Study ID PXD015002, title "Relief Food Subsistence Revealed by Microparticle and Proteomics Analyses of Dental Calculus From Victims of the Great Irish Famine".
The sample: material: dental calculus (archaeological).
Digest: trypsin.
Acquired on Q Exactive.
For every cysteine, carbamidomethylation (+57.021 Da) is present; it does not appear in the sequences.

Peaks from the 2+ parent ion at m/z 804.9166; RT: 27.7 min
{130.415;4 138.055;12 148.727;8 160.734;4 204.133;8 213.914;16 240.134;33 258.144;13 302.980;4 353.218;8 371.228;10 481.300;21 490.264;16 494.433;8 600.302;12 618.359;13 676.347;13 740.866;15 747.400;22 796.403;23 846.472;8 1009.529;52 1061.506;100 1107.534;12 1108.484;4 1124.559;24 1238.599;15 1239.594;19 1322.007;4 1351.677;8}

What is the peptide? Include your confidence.
KQ[Deamidated]INDYVEKGTQGK
Estimated confidence: high
Lower-ranked matches: nothing close

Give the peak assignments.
{"y2": 204.133, "b2-H2O": 240.134, "b2": 258.144, "b3-H2O": 353.218, "b3": 371.228, "y5": 490.264, "b5": 600.302, "y6": 618.359, "y12++": 676.347, "y13++": 740.866, "y7": 747.400, "prec-NH3++": 796.403, "y8": 846.472, "y9": 1009.529, "y10-NH3": 1107.534, "y10": 1124.559, "y11": 1238.599, "y11 isotope": 1239.594, "y12": 1351.677}

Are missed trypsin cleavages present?
The missed-cleavage count is 2, with no cut after K1 and K9.

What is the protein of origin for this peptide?
Alpha-1-antitrypsin (SERPINA1, P01009), residues 179 to 192.

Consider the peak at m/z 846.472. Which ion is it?
Ion: y8. m/z: 846.472. Corresponds to the last 8 residues (VEKGTQGK), charge 1+.